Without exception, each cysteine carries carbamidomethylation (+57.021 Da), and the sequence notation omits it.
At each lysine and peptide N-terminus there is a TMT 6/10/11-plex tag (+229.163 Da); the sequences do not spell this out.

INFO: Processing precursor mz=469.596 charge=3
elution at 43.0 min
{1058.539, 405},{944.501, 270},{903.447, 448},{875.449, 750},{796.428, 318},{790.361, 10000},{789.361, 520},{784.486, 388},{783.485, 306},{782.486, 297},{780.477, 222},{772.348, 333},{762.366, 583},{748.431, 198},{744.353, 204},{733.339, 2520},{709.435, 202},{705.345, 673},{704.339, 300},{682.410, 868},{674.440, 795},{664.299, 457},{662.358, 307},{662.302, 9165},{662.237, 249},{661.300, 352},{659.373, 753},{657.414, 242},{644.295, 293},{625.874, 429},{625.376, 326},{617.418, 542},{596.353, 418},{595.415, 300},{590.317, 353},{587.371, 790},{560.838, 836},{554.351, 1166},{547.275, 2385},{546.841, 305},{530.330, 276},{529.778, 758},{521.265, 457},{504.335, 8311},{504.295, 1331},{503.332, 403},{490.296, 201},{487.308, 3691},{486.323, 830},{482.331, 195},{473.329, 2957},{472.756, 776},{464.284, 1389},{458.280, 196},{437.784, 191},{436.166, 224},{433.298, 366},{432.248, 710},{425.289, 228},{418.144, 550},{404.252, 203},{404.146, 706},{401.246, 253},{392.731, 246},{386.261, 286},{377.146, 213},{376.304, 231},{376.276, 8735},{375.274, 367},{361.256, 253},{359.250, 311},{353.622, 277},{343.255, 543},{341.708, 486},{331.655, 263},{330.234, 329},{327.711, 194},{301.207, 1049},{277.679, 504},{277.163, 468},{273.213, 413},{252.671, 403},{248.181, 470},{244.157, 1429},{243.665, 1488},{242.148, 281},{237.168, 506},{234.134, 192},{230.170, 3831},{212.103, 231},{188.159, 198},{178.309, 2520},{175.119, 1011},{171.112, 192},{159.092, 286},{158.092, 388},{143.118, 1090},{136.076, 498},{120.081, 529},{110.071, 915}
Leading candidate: AMDDAGLQK - high
Mods: only the fixed ones
Molecular formula: C54[13C]8H105N13[15N]2O19S
Monoisotopic mass: 1405.7641 Da
Matched intensity: 62%
Interpreted peaks: y1 +K (376.276), y2 +Q (504.335), y2 2+ (252.671), y3 +L (617.418), y4 +G (674.440), b1 +A (301.207), b2 +M (432.248), b3 +D (547.275), b4 +D (662.302), b5 +A (733.339), b6 +G (790.361), b7 +L (903.447), y1-NH3 (359.250), y2-H2O (486.323), y2-NH3 (487.308), y2-NH3 2+ (244.157), y4-NH3 (657.414), b4-H2O (644.295), b6-H2O (772.348), a1 (273.213), a2 (404.252), a5 (705.345), a6 (762.366), a7 (875.449), GL-CO internal (143.118), GL internal (171.112), LQ internal (242.148), whole tag (230.170)

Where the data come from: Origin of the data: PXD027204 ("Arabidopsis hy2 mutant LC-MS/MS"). Material from Arabidopsis thaliana was analysed. The study asks how the phytochromobilin synthase gene HY2 takes part in the salt stress response of Arabidopsis. Seedlings of wild type (Col-4) and the hy2 mutant were treated with 200 mM NaCl or water (mock) for 5 h. Proteins were compared by TMT6-labelled quantitative proteomics with peptide pre-fractionation. Recorded for this sample: strain: Col-4; material: seedlings; genotype: wild type; medium: half-strength Murashige and Skoog, 1% sucrose, agar; fraction: 5. Protease: trypsin. The instrument in this experiment was Orbitrap Fusion Lumos; ions were fragmented by HCD.